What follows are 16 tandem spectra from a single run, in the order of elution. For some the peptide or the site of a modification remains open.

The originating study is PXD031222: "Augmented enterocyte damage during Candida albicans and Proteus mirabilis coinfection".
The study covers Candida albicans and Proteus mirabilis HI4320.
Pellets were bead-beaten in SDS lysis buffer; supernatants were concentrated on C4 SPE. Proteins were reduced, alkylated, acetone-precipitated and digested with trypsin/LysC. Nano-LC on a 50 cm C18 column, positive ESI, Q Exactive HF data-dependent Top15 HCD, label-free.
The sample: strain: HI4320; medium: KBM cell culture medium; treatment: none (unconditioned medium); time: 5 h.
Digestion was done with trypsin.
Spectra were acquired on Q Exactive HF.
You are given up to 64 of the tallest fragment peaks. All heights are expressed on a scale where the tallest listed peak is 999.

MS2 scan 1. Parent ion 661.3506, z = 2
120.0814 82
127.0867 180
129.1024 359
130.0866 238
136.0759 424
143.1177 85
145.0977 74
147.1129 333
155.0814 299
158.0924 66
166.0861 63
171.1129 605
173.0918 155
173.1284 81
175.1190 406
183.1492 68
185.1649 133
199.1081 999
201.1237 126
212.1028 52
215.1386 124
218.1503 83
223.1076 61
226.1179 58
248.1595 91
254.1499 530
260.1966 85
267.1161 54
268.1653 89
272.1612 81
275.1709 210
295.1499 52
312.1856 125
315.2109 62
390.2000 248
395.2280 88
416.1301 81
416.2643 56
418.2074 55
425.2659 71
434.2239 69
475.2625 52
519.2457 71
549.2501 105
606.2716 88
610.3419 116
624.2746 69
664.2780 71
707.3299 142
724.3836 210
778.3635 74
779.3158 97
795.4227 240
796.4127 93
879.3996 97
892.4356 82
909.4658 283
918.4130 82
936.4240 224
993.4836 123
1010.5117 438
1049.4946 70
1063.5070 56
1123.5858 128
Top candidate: [Delta:H(2)C(2)]-TAITNANGQIHR (moderate)
Assigned peaks:
- 158.0924: y1-NH3
- 171.1129: a2
- 175.1190: y1
- 199.1081: b2
- 295.1499: y2-NH3
- 395.2280: b4-H2O
- 425.2659: y3
- 610.3419: y5
- 724.3836: y6
- 795.4227: y7
- 892.4356: y8-NH3
- 909.4658: y8
- 1123.5858: y10

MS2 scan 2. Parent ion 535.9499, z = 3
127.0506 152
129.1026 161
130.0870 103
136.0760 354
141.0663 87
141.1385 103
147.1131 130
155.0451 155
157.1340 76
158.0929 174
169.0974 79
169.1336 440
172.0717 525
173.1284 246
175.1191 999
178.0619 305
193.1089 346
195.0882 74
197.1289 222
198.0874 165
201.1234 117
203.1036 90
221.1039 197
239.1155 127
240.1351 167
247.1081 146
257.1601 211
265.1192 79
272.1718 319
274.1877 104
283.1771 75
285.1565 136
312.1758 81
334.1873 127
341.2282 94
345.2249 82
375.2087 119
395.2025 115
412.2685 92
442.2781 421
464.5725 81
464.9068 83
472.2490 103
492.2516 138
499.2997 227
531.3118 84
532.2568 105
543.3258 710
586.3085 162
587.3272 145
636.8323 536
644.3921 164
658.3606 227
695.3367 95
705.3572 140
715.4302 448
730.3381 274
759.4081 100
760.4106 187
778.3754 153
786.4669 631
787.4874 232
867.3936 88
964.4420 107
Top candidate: [Delta:H(2)C(2)]-IGHTVEREDTPAVR (strong)
Mass error: +0.5 ppm
Assigned peaks:
- 158.0929: y1-NH3
- 169.1336: a2
- 175.1191: y1
- 197.1289: b2
- 257.1601: y2-NH3
- 274.1877: y2
- 334.1873: b3
- 345.2249: y3
- 395.2025: int(GHTV)
- 442.2781: y4
- 472.2490: y8++
- 543.3258: y5
- 586.3085: y10++
- 636.8323: y11++
- 705.3572: y12++

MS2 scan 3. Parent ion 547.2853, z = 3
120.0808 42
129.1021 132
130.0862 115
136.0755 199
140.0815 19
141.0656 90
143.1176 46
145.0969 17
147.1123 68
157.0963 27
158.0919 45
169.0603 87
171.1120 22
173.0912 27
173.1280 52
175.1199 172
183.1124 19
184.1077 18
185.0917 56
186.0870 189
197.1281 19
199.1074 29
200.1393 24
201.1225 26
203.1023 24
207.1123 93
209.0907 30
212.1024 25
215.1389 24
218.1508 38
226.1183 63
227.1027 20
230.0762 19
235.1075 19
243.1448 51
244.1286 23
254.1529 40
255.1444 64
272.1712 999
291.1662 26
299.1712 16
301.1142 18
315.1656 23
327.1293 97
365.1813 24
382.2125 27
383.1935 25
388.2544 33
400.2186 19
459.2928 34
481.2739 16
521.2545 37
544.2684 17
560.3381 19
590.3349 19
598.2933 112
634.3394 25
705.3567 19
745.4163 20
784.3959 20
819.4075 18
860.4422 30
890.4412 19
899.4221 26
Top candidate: ANITVNKN[Deamidated]SVPNDPR (strong)
Molecular formula: C68H114N22O25; Mass error: +0.9 ppm
Assigned peaks:
- 158.0919: a2
- 169.0603: b2-NH3
- 173.1280: int(TV-CO)
- 175.1199: y1
- 183.1124: int(TV-H2O)
- 184.1077: int(PN-CO)
- 186.0870: b2
- 197.1281: int(VP)
- 201.1225: int(TV)
- 212.1024: int(PN)
- 215.1389: int(IT)
- 230.0762: int(ND)
- 243.1448: int(NK)
- 244.1286: int(KN[Deamidated])
- 255.1444: y2-NH3
- 272.1712: y2
- 299.1712: b3
- 315.1656: int(TVN)
- 327.1293: int(PND)
- 382.2125: b4-H2O
- 383.1935: b4-NH3
- 400.2186: b4
- 481.2739: b5-H2O
- 598.2933: y5
- 784.3959: y7
- 899.4221: y8

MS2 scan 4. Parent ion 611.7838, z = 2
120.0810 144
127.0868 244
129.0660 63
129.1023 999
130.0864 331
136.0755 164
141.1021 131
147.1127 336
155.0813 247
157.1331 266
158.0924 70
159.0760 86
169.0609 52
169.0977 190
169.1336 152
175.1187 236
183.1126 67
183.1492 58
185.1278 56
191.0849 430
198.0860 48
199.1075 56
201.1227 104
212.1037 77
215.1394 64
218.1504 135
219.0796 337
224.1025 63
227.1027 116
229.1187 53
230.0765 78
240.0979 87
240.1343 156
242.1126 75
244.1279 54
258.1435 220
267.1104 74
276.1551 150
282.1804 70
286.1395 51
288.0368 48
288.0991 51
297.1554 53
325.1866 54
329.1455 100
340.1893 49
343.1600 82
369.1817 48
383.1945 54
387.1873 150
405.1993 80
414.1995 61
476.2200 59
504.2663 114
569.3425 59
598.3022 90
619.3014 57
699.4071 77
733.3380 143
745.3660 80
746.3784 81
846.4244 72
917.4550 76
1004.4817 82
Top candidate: MSSALNDVEEK (strong)
Molecular formula: C49H83N13O21S; Mass error: -1.4 ppm
Assigned peaks:
- 129.1023: y1-H2O
- 130.0864: y1-NH3
- 147.1127: y1
- 191.0849: a2
- 219.0796: b2
- 258.1435: y2-H2O
- 276.1551: y2
- 288.0991: b3-H2O
- 329.1455: int(NDV)
- 343.1600: int(LND)
- 387.1873: y3-H2O
- 405.1993: y3
- 414.1995: int(ALND)
- 504.2663: y4
- 619.3014: y5
- 733.3380: y6
- 846.4244: y7
- 917.4550: y8
- 1004.4817: y9

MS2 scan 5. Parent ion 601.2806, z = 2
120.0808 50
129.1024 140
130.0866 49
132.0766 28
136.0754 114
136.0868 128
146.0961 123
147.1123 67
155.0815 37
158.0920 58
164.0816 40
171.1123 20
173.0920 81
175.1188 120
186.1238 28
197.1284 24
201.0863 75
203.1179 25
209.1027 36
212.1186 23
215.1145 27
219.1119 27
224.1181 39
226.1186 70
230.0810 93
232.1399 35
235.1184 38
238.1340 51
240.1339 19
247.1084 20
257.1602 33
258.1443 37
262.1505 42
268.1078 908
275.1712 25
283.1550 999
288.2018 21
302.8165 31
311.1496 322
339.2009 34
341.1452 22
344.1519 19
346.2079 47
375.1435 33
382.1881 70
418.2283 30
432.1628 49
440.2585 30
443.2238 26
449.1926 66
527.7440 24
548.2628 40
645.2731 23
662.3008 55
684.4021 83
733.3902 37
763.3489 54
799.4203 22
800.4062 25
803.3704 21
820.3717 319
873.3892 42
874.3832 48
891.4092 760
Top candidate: [Delta:H(2)C(2)]-FHAGTNVGC[Carbamidomethyl]GR (moderate)
Assigned peaks:
- 120.0808: imm F
- 146.0961: a1
- 158.0920: y1-NH3
- 175.1188: y1
- 209.1027: int(HA)
- 215.1145: y2-NH3
- 232.1399: y2
- 283.1550: a2
- 311.1496: b2
- 375.1435: y3-NH3
- 382.1881: b3
- 432.1628: y4-NH3
- 449.1926: y4
- 548.2628: y5
- 645.2731: y6-NH3
- 662.3008: y6
- 763.3489: y7
- 820.3717: y8
- 874.3832: y9-NH3
- 891.4092: y9

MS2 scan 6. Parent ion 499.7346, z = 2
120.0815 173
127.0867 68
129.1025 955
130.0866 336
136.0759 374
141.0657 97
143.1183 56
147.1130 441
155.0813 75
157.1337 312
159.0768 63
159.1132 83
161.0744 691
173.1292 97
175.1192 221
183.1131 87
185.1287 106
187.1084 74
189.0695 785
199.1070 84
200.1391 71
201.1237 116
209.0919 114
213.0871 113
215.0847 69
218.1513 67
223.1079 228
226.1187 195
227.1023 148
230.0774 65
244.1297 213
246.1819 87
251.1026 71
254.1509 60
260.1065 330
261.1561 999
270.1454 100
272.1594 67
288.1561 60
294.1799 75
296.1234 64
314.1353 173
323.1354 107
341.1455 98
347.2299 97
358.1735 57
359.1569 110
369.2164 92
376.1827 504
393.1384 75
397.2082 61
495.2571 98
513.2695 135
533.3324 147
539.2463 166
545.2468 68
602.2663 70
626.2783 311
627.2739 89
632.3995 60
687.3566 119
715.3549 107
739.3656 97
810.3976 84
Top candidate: GMAISYN[Deamidated]NK (strong)
Molecular formula: C42H67N11O15S; Mass error: +0.8 ppm
Assigned peaks:
- 129.1025: y1-H2O
- 130.0866: y1-NH3
- 136.0759: imm Y
- 147.1130: y1
- 157.1337: int(AI-CO)
- 161.0744: a2
- 173.1292: int(IS-CO)
- 183.1131: int(IS-H2O)
- 185.1287: int(AI)
- 189.0695: b2
- 201.1237: int(IS)
- 223.1079: int(SY-CO)
- 230.0774: int(N[Deamidated]N)
- 244.1297: y2-NH3
- 251.1026: int(SY)
- 254.1509: int(AIS-H2O)
- 260.1065: b3
- 261.1561: y2
- 272.1594: int(AIS)
- 358.1735: y3-H2O
- 359.1569: y3-NH3
- 376.1827: y3
- 393.1384: int(YN[Deamidated]N)
- 539.2463: y4
- 626.2783: y5
- 739.3656: y6
- 810.3976: y7

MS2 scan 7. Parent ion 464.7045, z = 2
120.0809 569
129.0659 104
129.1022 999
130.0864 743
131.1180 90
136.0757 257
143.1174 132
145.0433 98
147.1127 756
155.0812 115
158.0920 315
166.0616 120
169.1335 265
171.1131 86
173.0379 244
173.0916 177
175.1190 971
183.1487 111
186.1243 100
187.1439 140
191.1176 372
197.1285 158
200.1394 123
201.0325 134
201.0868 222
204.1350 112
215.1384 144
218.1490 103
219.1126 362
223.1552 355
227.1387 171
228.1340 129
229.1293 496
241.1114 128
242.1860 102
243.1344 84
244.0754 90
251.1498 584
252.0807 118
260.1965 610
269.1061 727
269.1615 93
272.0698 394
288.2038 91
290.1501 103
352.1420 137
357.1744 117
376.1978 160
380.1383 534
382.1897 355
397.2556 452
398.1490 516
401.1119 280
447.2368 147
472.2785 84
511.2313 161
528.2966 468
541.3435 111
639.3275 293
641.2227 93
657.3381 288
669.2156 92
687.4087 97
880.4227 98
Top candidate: C[Pyro-carbamidomethyl]GAEMHLK (moderate)
Assigned peaks:
- 129.1022: y1-H2O
- 130.0864: y1-NH3
- 147.1127: y1
- 173.0379: a2
- 201.0325: b2
- 242.1860: y2-H2O
- 244.0754: a3
- 260.1965: y2
- 272.0698: b3
- 380.1383: int(EMH-H2O)
- 382.1897: int(MHL)
- 397.2556: y3
- 398.1490: int(EMH)
- 401.1119: b4
- 511.2313: int(EMHL)
- 528.2966: y4
- 639.3275: y5-H2O
- 657.3381: y5
- 669.2156: b6

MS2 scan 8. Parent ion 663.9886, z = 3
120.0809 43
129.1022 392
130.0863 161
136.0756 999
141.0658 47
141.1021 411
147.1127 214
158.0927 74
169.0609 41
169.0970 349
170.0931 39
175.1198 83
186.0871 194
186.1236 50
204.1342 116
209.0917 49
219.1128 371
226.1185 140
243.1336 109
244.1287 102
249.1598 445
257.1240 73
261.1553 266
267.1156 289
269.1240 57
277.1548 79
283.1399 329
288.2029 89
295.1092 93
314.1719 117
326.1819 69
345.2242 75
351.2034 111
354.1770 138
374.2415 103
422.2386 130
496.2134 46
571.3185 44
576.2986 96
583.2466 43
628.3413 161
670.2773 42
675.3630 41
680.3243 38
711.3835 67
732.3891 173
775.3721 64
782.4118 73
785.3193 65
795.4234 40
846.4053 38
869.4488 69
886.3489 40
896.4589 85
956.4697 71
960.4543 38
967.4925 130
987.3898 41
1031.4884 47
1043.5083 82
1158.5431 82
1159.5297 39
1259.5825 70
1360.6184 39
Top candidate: LYPANATTN[Deamidated]SSHGVSDINK (strong)
Molecular formula: C84H132N24O32; Mass error: +0.0 ppm
Assigned peaks:
- 129.1022: y1-H2O
- 130.0863: y1-NH3
- 136.0756: imm Y
- 147.1127: y1
- 244.1287: y2-NH3
- 249.1598: a2
- 257.1240: int(ANA)
- 261.1553: y2
- 277.1548: b2
- 283.1399: int(PAN)
- 354.1770: int(PANA)
- 374.2415: y3
- 576.2986: y5
- 675.3630: y6
- 732.3891: y7
- 869.4488: y8
- 956.4697: y9
- 1043.5083: y10
- 1158.5431: y11
- 1259.5825: y12
- 1360.6184: y13

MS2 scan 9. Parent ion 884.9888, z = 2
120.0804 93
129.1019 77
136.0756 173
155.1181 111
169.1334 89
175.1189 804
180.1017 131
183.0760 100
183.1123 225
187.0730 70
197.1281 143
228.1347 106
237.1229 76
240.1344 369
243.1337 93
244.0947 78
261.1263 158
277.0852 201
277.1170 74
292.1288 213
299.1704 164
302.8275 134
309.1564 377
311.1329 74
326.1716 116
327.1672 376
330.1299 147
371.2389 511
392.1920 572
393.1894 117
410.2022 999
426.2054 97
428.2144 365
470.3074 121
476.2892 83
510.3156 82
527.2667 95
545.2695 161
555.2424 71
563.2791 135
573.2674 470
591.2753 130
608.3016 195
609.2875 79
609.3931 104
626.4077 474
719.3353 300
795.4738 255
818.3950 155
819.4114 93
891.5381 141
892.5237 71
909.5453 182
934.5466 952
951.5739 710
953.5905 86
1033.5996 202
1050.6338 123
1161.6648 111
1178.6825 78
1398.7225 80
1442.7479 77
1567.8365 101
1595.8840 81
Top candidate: [Delta:H(2)C(2)]-VGGSTYQVPVEVRPVR (strong)
Mass error: -0.1 ppm
Assigned peaks:
- 136.0756: imm Y
- 155.1181: a2
- 169.1334: int(VP-CO)
- 175.1189: y1
- 183.1123: b2
- 197.1281: int(VP)
- 228.1347: int(QV)
- 240.1344: b3
- 292.1288: int(YQ)
- 299.1704: a4
- 309.1564: b4-H2O
- 326.1716: int(PVE)
- 327.1672: b4
- 371.2389: y3
- 410.2022: b5-H2O
- 428.2144: b5
- 476.2892: y8++
- 510.3156: y4-NH3
- 563.2791: a6
- 573.2674: b6-H2O
- 591.2753: b6
- 609.3931: y5-NH3
- 626.4077: y5
- 719.3353: b7
- 818.3950: b8
- 934.5466: y8-NH3
- 951.5739: y8
- 1033.5996: y9-NH3
- 1050.6338: y9
- 1161.6648: y10-NH3
- 1178.6825: y10
- 1398.7225: b13

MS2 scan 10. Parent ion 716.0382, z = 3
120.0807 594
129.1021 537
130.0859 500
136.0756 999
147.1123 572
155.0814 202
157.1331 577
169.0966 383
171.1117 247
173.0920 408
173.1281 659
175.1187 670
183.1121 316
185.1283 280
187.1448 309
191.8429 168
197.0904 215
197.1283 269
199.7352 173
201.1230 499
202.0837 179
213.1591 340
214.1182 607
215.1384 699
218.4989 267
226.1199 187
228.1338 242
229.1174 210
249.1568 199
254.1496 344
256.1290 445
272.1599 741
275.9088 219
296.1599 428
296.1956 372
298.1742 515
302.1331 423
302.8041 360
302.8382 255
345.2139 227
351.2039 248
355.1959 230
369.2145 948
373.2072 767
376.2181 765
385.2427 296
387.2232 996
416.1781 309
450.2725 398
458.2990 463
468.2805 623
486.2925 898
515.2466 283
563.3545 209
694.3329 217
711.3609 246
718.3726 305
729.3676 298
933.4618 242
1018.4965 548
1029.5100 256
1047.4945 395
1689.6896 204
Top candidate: VNSDVLTVATVNSQDQVTQK (strong)
Molecular formula: C89H152N26O35; Mass error: +0.7 ppm
Assigned peaks:
- 129.1021: y1-H2O
- 130.0859: y1-NH3
- 147.1123: y1
- 197.0904: b2-NH3
- 214.1182: b2
- 376.2181: y3
- 416.1781: b4
- 515.2466: b5
- 711.3609: b7-H2O
- 718.3726: y6
- 933.4618: y8
- 1047.4945: y9

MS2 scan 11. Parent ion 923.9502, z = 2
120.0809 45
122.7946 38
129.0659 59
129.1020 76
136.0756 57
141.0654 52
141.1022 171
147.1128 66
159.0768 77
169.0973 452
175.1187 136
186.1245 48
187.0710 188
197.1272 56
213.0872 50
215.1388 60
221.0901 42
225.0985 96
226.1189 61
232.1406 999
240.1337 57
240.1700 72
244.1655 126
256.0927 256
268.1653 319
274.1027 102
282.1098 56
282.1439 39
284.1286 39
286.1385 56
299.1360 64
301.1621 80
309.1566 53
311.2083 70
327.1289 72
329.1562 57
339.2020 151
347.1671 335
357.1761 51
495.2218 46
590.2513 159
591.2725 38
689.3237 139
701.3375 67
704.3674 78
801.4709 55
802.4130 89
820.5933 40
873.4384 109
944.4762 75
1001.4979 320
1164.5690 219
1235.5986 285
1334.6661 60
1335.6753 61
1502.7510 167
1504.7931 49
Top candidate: GESAPAVAYGAAIVGADN[Deamidated]GR (very strong)
Molecular formula: C78H123N23O29; Mass error: +0.1 ppm
Assigned peaks:
- 129.0659: int(GA)
- 136.0756: imm Y
- 141.1022: int(AP-CO)
- 159.0768: a2
- 169.0973: int(AP)
- 175.1187: y1
- 187.0710: b2
- 221.0901: int(YG)
- 232.1406: y2
- 240.1337: int(APA)
- 256.0927: b3-H2O
- 268.1653: int(PAV)
- 274.1027: b3
- 327.1289: b4-H2O
- 329.1562: y3-H2O
- 339.2020: int(APAV)
- 347.1671: y3
- 495.2218: b6-H2O
- 590.2513: y6
- 689.3237: y7
- 873.4384: y9
- 944.4762: y10
- 1001.4979: y11
- 1164.5690: y12
- 1235.5986: y13
- 1334.6661: y14
- 1335.6753: y14 13C
- 1502.7510: y16

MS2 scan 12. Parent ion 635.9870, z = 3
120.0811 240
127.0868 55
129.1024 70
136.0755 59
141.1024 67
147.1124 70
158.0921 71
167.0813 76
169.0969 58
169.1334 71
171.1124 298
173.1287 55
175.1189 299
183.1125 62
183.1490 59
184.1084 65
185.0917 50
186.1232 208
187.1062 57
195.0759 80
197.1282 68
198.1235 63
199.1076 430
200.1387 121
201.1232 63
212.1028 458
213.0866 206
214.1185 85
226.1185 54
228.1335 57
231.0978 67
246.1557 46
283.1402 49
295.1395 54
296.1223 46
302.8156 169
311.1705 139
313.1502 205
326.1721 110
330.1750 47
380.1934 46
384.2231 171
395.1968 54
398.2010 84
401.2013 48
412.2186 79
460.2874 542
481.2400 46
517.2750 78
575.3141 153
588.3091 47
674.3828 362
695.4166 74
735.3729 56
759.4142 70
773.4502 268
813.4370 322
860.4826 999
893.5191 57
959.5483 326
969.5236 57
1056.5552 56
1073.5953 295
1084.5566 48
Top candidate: N[Deamidated]C[Carbamidomethyl]LEIMAGGVSKGEALQK (weak)
Assigned peaks:
- 129.1024: y1-H2O
- 147.1124: y1
- 214.1185: int(GGV)
- 773.4502: y7
- 860.4826: y8
- 959.5483: y9
- 1056.5552: y11-NH3
- 1073.5953: y11

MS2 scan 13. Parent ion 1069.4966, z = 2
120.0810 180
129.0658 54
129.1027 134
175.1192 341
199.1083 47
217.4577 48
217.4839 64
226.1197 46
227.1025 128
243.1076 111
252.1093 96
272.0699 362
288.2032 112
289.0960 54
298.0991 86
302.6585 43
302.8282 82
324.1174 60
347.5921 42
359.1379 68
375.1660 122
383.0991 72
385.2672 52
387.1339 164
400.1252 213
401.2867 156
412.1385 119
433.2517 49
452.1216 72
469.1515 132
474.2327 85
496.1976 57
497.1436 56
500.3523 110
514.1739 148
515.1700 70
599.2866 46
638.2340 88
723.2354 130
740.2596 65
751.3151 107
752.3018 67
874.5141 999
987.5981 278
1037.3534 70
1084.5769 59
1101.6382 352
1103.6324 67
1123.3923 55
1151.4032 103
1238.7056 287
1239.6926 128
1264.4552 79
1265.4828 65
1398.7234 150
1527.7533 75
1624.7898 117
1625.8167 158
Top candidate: C[Carbamidomethyl]QQ[Ammonia-loss]NPEC[Carbamidomethyl]HNLPYNVLLR (weak); else C[Carbamidomethyl]Q[Ammonia-loss]QNPEC[Carbamidomethyl]HNLPYNVLLR (very weak)
Assigned peaks (best match):
- 175.1192: y1
- 199.1083: int(PE-CO)
- 227.1025: int(PE)
- 252.1093: int(HN)
- 272.0699: b2-NH3
- 288.2032: y2
- 289.0960: b2
- 298.0991: int(C[Carbamidomethyl]H)
- 375.1660: int(PYN)
- 383.0991: b3-NH3
- 387.1339: int(PEC[Carbamidomethyl])
- 400.1252: b3
- 401.2867: y3
- 412.1385: int(C[Carbamidomethyl]HN)
- 474.2327: int(PYNV)
- 497.1436: b4-NH3
- 500.3523: y4
- 514.1739: b4
- 638.2340: int(PEC[Carbamidomethyl]HN)
- 723.2354: b6-NH3
- 740.2596: b6
- 751.3151: int(PEC[Carbamidomethyl]HNL)
- 874.5141: y7
- 987.5981: y8
- 1037.3534: b8
- 1101.6382: y9
- 1151.4032: b9
- 1238.7056: y10
- 1398.7234: y11
- 1527.7533: y12

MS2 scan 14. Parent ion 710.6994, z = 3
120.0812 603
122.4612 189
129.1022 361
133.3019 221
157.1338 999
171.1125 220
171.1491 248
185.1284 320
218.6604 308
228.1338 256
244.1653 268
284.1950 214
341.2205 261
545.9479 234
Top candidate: no confident match

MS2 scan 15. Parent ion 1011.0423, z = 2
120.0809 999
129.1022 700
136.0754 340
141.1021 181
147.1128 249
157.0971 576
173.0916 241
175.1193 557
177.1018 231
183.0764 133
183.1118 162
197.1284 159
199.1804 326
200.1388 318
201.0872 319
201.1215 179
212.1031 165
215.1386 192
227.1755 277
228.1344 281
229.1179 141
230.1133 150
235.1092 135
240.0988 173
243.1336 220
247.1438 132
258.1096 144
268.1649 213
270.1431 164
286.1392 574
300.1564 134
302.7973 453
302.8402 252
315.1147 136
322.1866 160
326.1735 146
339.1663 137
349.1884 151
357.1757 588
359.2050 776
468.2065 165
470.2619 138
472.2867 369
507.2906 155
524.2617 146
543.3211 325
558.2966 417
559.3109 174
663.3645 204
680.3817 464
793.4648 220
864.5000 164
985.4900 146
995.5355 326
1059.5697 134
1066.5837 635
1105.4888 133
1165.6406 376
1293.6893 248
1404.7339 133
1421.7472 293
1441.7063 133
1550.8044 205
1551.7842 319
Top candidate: GVEALEQQVAMALHALPSR picked at isotope +1 (very strong)
Molecular formula: C87H146N26O27S
Assigned peaks:
- 129.1022: a2
- 157.0971: b2
- 173.0916: int(EA-CO)
- 175.1193: y1
- 183.0764: int(EA-H2O)
- 200.1388: int(QV-CO)
- 201.0872: int(EA)
- 201.1215: int(VE-CO)
- 215.1386: int(LE-CO)
- 228.1344: int(QV)
- 229.1179: int(VE)
- 230.1133: int(EQ-CO)
- 240.0988: int(EQ-H2O)
- 243.1336: int(LE)
- 258.1096: int(EQ)
- 286.1392: b3
- 300.1564: int(VEA)
- 322.1866: int(ALH)
- 339.1663: b4-H2O
- 357.1757: b4
- 359.2050: y3
- 470.2619: b5
- 472.2867: y4
- 543.3211: y5
- 663.3645: y6-NH3
- 680.3817: y6
- 793.4648: y7
- 864.5000: y8
- 995.5355: y9
- 1066.5837: y10
- 1165.6406: y11
- 1293.6893: y12
- 1404.7339: y13-NH3
- 1421.7472: y13
- 1550.8044: y14

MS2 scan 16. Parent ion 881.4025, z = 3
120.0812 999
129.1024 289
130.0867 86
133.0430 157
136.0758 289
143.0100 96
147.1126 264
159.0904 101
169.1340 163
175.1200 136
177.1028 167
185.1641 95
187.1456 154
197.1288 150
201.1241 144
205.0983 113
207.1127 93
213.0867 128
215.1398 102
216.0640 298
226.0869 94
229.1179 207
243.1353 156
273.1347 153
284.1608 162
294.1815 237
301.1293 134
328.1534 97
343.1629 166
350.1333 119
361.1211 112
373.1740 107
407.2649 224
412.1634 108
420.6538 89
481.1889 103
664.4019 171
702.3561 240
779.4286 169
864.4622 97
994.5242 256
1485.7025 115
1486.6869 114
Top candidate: VENMDYALC[Carbamidomethyl]NSFGFGGTN[Deamidated]GSILFK (strong)
Molecular formula: C117H172N28O38S2; Mass error: +1.1 ppm
Assigned peaks:
- 120.0812: imm F
- 129.1024: y1-H2O
- 130.0867: y1-NH3
- 133.0430: imm C(cam)
- 136.0758: imm Y
- 147.1126: y1
- 177.1028: int(FG-CO)
- 201.1241: a2
- 205.0983: int(FG)
- 229.1179: b2
- 294.1815: y2
- 343.1629: b3
- 350.1333: int(DYA)
- 373.1740: int(N[Deamidated]GSI)
- 407.2649: y3
- 664.4019: y6
- 779.4286: y7
- 994.5242: y10